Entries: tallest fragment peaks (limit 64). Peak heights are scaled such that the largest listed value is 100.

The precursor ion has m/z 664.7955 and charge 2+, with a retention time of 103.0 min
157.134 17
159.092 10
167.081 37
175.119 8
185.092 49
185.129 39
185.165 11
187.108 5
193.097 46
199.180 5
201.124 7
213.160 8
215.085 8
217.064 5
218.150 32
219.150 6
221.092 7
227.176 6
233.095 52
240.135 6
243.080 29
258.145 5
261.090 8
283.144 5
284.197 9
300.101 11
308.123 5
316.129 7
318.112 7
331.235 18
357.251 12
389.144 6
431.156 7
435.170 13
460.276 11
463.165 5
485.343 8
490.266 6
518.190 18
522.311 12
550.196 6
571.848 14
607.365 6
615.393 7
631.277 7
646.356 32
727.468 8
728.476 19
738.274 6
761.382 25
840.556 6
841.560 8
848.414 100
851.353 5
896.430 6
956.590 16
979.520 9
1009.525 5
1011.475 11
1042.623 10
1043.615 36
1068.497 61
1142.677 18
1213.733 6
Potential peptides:
- EMGYSDWEIAK (99%)
Molecular formula: C59H85N13O20S; Calculated mass: 1327.5755 Da; Precursor mass error: +0.7 ppm; Intensity explained: 58%; Bonds covered: 8 of 10; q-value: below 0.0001; Source protein: Carbamoyl phosphate synthase large chain, N-terminal section (carB1, O67869); Taxon: Aquifex aeolicus; Order taken from the database: E1-M2, A10-K11
Peak identities: 157.134 = IA-28 internal, 159.092 = immonium W, 185.129 = IA internal, 193.097 = GY-28 internal, 201.124 = y2-17, 218.150 = y2, 221.092 = GY internal, 233.095 = a2, 243.080 = b2-18, 261.090 = b2, 300.101 = b3-18, 308.123 = GYS internal, 316.129 = WE internal, 318.112 = b3, 331.235 = y3, 389.144 = SDW internal, 431.156 = DWE internal, 460.276 = y4, 463.165 = b4-18, 518.190 = SDWE internal, 550.196 = b5-18, 646.356 = y5, 761.382 = y6, 848.414 = y7, 1011.475 = y8, 1068.497 = y9

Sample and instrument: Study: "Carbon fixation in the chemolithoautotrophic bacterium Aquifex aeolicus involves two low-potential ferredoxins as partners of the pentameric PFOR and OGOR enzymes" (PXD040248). Origin (species): Aquifex aeolicus. Digestion was done with trypsin. The mass spectrometer used was Q Exactive, with HCD as the fragmentation method.